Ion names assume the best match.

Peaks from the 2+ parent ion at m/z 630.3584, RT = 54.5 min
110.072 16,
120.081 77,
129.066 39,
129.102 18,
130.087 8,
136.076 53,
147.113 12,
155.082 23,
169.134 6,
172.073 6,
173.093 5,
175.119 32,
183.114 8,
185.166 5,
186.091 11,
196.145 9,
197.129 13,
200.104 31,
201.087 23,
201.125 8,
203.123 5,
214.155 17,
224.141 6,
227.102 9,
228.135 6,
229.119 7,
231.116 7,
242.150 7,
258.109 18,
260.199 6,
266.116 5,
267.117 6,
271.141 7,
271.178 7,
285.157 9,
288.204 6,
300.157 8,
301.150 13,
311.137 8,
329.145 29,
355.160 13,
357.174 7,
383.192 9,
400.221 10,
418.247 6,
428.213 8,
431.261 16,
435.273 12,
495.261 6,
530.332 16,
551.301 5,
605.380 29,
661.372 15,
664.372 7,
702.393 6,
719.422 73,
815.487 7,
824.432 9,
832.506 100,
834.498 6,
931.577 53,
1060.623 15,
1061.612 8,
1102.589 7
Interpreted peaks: {"175.119": "y1", "288.204": "y2", "435.273": "y3", "605.380": "y5", "719.422": "y6", "832.506": "y7", "931.577": "y8", "1060.623": "y9", "129.066": "b2", "200.104": "b3", "329.145": "b4", "428.213": "b5", "271.178": "y2-17", "418.247": "y3-17", "702.393": "y6-17", "815.487": "y7-17", "311.137": "b4-18", "301.150": "a4", "400.221": "a5", "172.073": "int NG", "173.093": "int AE-28", "201.087": "int AE", "201.125": "int EV-28", "228.135": "int LN", "229.119": "int EV", "258.109": "int GAE", "285.157": "int LNG", "300.157": "int AEV", "120.081": "imm F"}
Ranked matches:
* AGAEVLNGLFLR (0.99)
Modified residues: none
Chemical formula: C57H94N16O16
Monoisotopic mass: 1258.7034 Da
Precursor mass error: -0.9 ppm
Bond coverage: 9 of 11
Precursor neutral mass: 1258.702 Da
Residues whose order the peaks leave open: A1-G2, G8-L9

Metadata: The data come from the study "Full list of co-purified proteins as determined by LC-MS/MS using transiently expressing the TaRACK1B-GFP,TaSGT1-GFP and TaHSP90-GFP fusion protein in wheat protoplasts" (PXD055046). The sample under study is from Triticum aestivum. Experimental condition: material: protoplasts; genotype: transient expression of TaSGT1-GFP; treatment: bait TaSGT1-GFP; time: 16 h after transfection; extract: immunoprecipitation eluate. Protease: trypsin. Fragmentation was done with HCD.